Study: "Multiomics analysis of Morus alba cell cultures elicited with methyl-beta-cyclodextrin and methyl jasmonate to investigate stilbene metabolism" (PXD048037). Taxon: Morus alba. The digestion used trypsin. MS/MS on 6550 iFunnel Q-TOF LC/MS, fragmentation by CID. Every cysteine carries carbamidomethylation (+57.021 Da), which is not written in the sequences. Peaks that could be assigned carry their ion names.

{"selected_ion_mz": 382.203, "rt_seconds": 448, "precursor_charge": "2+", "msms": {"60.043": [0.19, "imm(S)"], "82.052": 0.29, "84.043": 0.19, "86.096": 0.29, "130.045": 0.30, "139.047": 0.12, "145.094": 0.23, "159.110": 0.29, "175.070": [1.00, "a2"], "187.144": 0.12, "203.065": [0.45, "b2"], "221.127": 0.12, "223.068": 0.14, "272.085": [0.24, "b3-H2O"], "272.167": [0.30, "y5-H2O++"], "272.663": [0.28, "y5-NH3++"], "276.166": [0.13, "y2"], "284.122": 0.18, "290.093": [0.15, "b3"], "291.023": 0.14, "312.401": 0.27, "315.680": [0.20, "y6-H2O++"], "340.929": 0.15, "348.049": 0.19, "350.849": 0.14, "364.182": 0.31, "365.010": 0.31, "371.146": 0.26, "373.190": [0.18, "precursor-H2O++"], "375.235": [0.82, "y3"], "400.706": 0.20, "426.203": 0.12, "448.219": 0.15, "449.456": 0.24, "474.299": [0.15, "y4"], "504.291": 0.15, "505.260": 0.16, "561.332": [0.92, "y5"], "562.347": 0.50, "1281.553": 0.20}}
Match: DSSVVTR
Confidence in the match: 90%
Molecular formula: C30H54N10O13 | Monoisotopic mass: 762.3872 Da | Intensity explained: 47% | Bonds covered: 4 of 6 | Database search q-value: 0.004 | Protein match: Fumarylacetoacetase (L484_013629, W9QM42) | Location: 322-328 | Precursor neutral mass: 762.391 Da | Order not fixed by the main ion series: D1-S2, T6-R7